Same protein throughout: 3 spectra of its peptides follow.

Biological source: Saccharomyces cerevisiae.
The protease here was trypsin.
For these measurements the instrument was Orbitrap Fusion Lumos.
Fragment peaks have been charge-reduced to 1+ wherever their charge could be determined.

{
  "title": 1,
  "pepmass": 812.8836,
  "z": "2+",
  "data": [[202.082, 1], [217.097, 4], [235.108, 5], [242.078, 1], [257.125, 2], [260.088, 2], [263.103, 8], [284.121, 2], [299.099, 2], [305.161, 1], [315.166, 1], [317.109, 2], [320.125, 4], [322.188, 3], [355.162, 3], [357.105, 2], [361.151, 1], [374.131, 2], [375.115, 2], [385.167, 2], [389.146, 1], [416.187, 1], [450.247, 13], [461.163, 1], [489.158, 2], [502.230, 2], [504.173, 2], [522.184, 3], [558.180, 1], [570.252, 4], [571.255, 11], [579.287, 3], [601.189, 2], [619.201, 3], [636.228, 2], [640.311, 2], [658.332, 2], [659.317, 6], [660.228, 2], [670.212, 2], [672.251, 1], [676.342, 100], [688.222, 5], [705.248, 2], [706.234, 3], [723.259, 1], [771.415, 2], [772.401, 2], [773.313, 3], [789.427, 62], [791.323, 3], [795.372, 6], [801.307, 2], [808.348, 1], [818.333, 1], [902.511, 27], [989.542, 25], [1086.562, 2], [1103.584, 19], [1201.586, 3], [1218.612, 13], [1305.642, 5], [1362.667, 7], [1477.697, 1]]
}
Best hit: FDGSDNSILPEGAFR
Posterior probability: 0.99
Fragment annotation:
internal NS	202.08
a2	235.11
internal DGS-18	242.08
internal DGS	260.09
b2	263.10
internal SDN-18	299.10
y2-17	305.16
internal NSI	315.17
internal SDN	317.11
b3	320.13
y2	322.19
internal PEGA	355.16
internal GSDN	374.13
internal DGSD	375.12
b4-18	389.15
y4	450.25
internal PEGAF	502.23
b5-18	504.17
b5	522.18
y5	579.29
b6-17	619.20
b6	636.23
y6-18	658.33
y6-17	659.32
y6	676.34
b7-18	705.25
b7-17	706.23
b7	723.26
y7-18	771.42
y7-17	772.40
y7	789.43
b8-18	818.33
y8	902.51
y9	989.54
y10-17	1086.56
y10	1103.58
y11-17	1201.59
y11	1218.61
y12	1305.64
y13	1362.67
y14	1477.70

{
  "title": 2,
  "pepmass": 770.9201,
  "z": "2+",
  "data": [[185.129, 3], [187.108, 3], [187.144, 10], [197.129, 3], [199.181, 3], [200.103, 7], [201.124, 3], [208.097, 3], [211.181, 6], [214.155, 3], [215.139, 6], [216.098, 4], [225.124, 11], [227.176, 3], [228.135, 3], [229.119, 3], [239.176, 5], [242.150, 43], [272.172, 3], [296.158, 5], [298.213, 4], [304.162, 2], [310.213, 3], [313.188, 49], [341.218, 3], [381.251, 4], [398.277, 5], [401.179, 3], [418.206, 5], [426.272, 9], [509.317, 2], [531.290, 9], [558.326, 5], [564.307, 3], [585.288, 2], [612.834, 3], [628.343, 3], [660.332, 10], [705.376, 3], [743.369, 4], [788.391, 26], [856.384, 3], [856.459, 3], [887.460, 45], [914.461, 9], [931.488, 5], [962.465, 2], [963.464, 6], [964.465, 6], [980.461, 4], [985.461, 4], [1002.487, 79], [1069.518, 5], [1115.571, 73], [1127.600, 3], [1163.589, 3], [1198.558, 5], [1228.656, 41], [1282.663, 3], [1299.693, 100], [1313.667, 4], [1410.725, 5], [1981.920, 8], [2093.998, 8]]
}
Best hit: IQALLDVQELNER
Posterior probability: 0.99
Fragment annotation:
internal AL	185.13
internal LL-28	199.18
internal QA	200.10
internal LD-28	201.12
a2	214.16
b2-17	225.12
internal LL	227.18
internal VQ	228.14
internal LD	229.12
b2	242.15
b3-17	296.16
internal ALL	298.21
y2	304.16
b3	313.19
a4	398.28
y3-17	401.18
y3	418.21
b4	426.27
y4	531.29
y5	660.33
y12-18^2+	705.38
y6	788.39
y7	887.46
y8-17	985.46
y8	1002.49
y9	1115.57
y10	1228.66
y11-17	1282.66
y11	1299.69
y12-17	1410.73

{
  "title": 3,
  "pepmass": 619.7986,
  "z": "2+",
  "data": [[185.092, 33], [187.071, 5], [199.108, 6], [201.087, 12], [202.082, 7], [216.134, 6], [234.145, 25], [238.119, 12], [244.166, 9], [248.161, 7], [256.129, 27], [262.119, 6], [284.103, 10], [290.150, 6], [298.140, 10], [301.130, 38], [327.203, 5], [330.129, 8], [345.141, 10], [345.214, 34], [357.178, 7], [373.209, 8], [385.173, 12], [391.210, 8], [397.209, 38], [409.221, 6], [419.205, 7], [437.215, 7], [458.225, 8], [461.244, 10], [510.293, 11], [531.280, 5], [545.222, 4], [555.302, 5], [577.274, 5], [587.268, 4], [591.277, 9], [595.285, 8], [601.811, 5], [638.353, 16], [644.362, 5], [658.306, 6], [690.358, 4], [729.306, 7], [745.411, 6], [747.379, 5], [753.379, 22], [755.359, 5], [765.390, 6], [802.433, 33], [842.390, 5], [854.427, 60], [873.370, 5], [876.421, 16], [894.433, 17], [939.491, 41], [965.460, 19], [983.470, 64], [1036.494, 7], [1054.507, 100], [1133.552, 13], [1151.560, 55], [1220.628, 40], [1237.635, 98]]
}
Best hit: SPAETDQIYSK
Posterior probability: 0.99
Fragment annotation:
b2	185.09
internal AE	201.09
y2-18	216.13
y2	234.15
b3-18	238.12
b3	256.13
internal PAE	298.14
internal TDQ	345.14
a4	357.18
b4	385.17
y3	397.21
y7-17^2+	419.21
internal TDQI	458.23
y4	510.29
y5	638.35
b7	729.31
y6	753.38
b8	842.39
y7	854.43
y8-18	965.46
y8	983.47
y9-18	1036.49
y9	1054.51
y10-18	1133.55
y10	1151.56

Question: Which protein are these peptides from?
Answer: Ribosome quality control complex subunit 2 (RQC2, Q12532).

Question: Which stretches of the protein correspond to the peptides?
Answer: IQALLDVQELNER (375-387), SPAETDQIYSK (593-603), FDGSDNSILPEGAFR (668-682).

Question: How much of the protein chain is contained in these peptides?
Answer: A total of 39 of 1038 residues (4%).